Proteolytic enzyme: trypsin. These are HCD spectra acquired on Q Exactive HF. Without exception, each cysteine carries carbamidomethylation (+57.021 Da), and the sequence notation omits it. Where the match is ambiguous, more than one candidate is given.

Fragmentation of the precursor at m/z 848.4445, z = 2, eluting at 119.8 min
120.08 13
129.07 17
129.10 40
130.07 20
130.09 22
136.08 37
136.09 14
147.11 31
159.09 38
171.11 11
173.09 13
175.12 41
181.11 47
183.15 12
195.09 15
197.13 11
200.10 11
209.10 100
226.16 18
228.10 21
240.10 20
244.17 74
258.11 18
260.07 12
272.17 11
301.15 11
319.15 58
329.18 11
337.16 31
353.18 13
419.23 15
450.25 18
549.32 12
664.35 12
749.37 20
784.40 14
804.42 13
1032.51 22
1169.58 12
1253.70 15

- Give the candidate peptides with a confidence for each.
  HAQLVDWTAELSTPK
Assignment confidence: secure, 99%

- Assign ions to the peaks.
  209.10 b2, 244.17 y2, 319.15 b3-H2O, 181.11 a2, 129.10 y1-H2O, 159.09 imm W, 337.16 b3, 147.11 y1, 130.09 y1-NH3, 450.25 b4, 226.16 y2-H2O, 173.09 int TA, 549.32 b5, 664.35 b6, 200.10 int AQ

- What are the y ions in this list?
  y1 and y2.

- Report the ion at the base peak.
  The annotation at m/z 209.10 is b2, which stands for the first 2 residues (HA), charge 1+.